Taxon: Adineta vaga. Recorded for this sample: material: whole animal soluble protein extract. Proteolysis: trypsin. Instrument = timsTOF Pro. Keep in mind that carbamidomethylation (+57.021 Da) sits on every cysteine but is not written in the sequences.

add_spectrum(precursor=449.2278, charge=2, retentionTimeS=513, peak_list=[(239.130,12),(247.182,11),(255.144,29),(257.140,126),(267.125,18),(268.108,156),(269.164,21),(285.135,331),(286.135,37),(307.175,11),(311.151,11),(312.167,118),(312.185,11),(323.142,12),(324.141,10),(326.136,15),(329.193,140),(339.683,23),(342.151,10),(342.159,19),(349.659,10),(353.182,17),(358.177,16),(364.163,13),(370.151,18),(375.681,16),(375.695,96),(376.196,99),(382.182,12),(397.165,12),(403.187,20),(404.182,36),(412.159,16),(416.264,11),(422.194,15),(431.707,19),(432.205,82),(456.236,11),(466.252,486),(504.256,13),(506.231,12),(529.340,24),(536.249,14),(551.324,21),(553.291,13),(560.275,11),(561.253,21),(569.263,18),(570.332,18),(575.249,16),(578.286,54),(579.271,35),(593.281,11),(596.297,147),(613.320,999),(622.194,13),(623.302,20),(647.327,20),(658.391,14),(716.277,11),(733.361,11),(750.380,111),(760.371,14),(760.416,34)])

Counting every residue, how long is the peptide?
7 residues in total.

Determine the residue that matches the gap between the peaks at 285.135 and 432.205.
The residue matching the gap of 147.070 is phenylalanine (F), residue mass 147.068.

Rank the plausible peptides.
FHFHGPR
Est. probability: 0.90

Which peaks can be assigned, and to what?
y3: 329.19
y4: 466.25
y5: 613.32
y6: 750.38
y6^2: 375.70
b2: 285.14
b3: 432.21
b4: 569.26
y2-NH3: 255.14
y3-NH3: 312.17
y5-NH3: 596.30
y6-NH3: 733.36
b2-H2O: 267.13
a2: 257.14
int(FHG): 342.16
int(HFH): 422.19

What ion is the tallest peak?
m/z: 613.320 | Ion: y5 | Description: the last 5 residues (FHGPR), charge 1+

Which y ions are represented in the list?
y3, y4, y5 and y6.

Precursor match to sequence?
Calculation gives m/z 449.2276, hence an error of +0.5 ppm.